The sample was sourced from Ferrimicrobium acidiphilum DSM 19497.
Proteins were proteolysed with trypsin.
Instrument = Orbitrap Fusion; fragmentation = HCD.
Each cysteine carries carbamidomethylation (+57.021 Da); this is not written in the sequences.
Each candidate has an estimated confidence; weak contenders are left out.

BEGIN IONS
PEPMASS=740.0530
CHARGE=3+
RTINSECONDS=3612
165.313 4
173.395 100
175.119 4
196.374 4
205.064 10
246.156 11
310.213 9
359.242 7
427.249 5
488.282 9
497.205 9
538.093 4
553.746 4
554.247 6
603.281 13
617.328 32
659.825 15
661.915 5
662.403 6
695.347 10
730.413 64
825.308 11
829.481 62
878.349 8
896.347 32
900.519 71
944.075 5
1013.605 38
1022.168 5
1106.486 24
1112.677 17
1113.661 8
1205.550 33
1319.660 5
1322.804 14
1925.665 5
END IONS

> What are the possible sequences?
GM[Oxidation]VDDGYAAPLVIAVIEELAR
Conf.: very high, 99%

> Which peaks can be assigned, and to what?
175.119 = y1, 246.156 = y2, 359.242 = y3, 488.282 = y4, 617.328 = y5, 730.413 = y6, 829.481 = y7, 900.519 = y8, 1013.605 = y9, 1112.677 = y10, 1322.804 = y12, 661.915 = y12^2+, 205.064 = b2, 825.308 = b8, 896.347 = b9, 1106.486 = b11, 1205.550 = b12, 878.349 = b9-18, 310.213 = int PLV

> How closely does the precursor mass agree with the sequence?
The mass error is +0.9 ppm, as the calculated m/z is 740.0523.

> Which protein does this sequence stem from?
Peptidase M20 dimerisation domain-containing protein (FEAC_27960, A0A0D8FQP2), residues 126 to 146.

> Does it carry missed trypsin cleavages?
The peptide contains none.

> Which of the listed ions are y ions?
y1, y2, y3, y4, y5, y6, y7, y8, y9, y10 and y12.